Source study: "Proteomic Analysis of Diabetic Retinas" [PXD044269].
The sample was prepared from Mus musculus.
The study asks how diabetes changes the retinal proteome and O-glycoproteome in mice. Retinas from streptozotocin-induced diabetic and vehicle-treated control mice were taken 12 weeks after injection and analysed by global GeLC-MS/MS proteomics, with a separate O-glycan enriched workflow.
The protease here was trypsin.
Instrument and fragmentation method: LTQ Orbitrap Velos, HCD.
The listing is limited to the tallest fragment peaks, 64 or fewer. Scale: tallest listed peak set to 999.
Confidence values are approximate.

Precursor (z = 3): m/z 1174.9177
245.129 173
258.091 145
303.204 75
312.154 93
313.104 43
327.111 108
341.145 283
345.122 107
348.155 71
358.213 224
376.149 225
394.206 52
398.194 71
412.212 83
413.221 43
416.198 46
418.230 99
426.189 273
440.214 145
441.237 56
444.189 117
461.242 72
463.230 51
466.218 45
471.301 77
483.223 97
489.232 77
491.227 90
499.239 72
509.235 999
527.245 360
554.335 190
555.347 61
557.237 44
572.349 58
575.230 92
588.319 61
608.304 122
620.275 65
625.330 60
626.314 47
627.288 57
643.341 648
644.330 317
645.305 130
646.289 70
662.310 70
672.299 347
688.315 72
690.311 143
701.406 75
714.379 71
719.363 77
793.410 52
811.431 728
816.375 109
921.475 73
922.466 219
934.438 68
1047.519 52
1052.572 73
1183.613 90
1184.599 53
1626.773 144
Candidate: [+26.0157]-LGDNTYPFLLTFPDYLPC[+57.0215]SVMLQPAPQDVGK [tentative]
Precursor neutral mass: 3521.731 Da
Interpreted peaks: int(PF) at 245.129, int(PC[+57.0215]) at 258.091, y3 at 303.204, b3 at 312.154, int(PC[+57.0215]S-H2O) at 327.111, int(PQD) at 341.145, int(PC[+57.0215]S) at 345.122, int(PFL) at 358.213, int(PDY) at 376.149, int(QPAP) at 394.206, y4 at 418.230, int(PQDV) at 440.214, int(PC[+57.0215]SV) at 444.189, y9-H2O^2 at 461.242, int(PDYL) at 489.232, b5-H2O at 509.235, b5 at 527.245, int(PC[+57.0215]SVM) at 575.230, int(PAPQDV) at 608.304, y6-H2O at 625.330, y6-NH3 at 626.314, y6 at 643.341, a6 at 662.310, b6-H2O at 672.299, int(PC[+57.0215]SVML) at 688.315, b6 at 690.311, y7 at 714.379, y8-H2O at 793.410, y8 at 811.431, y9-H2O at 921.475, y9-NH3 at 922.466, b8 at 934.438, b9 at 1047.519, y10 at 1052.572, y11 at 1183.613